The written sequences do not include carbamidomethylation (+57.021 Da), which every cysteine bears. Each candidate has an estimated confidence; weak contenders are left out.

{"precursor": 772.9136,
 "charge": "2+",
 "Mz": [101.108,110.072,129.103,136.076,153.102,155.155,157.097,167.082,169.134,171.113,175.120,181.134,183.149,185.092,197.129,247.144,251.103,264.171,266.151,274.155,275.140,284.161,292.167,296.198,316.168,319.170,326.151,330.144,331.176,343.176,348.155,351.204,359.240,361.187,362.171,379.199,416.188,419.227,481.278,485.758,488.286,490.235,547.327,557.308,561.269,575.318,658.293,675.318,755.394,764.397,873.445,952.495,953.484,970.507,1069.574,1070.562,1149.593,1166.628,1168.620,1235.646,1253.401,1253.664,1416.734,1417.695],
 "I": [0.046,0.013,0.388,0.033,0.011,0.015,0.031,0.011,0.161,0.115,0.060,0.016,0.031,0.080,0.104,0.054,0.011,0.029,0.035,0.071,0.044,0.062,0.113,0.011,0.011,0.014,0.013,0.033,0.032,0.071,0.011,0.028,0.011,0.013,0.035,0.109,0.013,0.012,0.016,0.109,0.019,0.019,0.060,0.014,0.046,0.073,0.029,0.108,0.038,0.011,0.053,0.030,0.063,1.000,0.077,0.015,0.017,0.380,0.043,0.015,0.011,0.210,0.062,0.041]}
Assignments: 175.120 [y1], 319.170 [y3], 490.235 [y5], 561.269 [y6], 675.318 [y7], 873.445 [y9], 970.507 [y10], 485.758 [y10 2+], 1069.574 [y11], 1166.628 [y12], 1253.664 [y13], 1416.734 [y14], 292.167 [b2], 379.199 [b3], 575.318 [b5], 416.188 [y4-NH3], 658.293 [y7-NH3], 952.495 [y10-H2O], 953.484 [y10-NH3], 1149.593 [y12-NH3], 1235.646 [y13-H2O], 274.155 [b2-H2O], 275.140 [b2-NH3], 361.187 [b3-H2O], 362.171 [b3-NH3], 557.308 [b5-H2O], 101.108 [a1], 264.171 [a2], 351.204 [a3], 547.327 [a5], 764.397 [precursor-NH3 2+], 157.097 [int. SP-CO], 167.082 [int. SP-H2O], 169.134 [int. PV-CO], 185.092 [int. SP], 197.129 [int. PV], 251.103 [int. YS], 266.151 [int. SPV-H2O], 284.161 [int. SPV], 296.198 [int. VPV], 330.144 [int. YSP-H2O], 348.155 [int. YSP], 481.278 [int. PVVNA], 136.076 [imm Y]
Plausible peptides:
1) KYSPVPVVNAGNGSR 99%
Modified residues: none
Monoisotopic mass: 1543.8107 Da
Error: +1.3 ppm
Bond coverage: 11 of 14
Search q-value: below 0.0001
Protein match: Multifunctional protein pyr-3 (pyr-3, Q7S8A6)
Position in protein: 1642-1656
Taxon: Neurospora crassa
Residues whose order the peaks leave open: G11-N12, G13-S14

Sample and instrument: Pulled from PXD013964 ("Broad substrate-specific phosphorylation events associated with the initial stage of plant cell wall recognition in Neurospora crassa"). The sample material stems from Neurospora crassa. Digest: trypsin. Spectra were acquired on Q Exactive.